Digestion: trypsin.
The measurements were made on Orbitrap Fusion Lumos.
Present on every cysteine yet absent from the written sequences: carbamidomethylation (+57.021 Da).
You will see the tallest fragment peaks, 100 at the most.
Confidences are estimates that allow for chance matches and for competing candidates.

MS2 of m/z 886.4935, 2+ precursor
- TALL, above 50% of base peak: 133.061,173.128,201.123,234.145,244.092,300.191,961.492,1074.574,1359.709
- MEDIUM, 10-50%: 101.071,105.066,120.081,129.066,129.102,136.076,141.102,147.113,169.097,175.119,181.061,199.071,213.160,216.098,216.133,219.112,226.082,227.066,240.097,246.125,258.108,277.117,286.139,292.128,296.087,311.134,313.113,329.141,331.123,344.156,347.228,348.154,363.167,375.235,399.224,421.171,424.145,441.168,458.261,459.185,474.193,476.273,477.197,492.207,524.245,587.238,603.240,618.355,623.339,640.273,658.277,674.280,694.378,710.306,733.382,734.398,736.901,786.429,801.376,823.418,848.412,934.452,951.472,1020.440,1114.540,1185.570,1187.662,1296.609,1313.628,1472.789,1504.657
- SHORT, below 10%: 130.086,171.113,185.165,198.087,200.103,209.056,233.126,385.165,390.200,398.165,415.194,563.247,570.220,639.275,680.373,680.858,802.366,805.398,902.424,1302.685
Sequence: TVVLGDLLIDDKDTVR (0.99)
Modifications: none; Monoisotopic mass: 1770.9727 Da; Share of listed intensity explained: 31%; Bonds covered: 12 of 15; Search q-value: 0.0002; Precursor neutral mass: 1770.972 Da; Residues the ladder does not order: T1-V2, K12-D13, T14-V15
Marked peaks: 173.13 [a2+], 175.12 [y1+], 201.12 [b2+], 286.14 [int LGD], 300.19 [b3+], 375.24 [y3+], 399.22 [int LGDL], 618.36 [y5+], 733.38 [y6+], 736.90 [y13++], 786.43 [y14++], 848.41 [y7+], 961.49 [y8+], 1074.57 [y9+], 1187.66 [y10+], 1302.69 [y11+], 1359.71 [y12+], 1472.79 [y13+]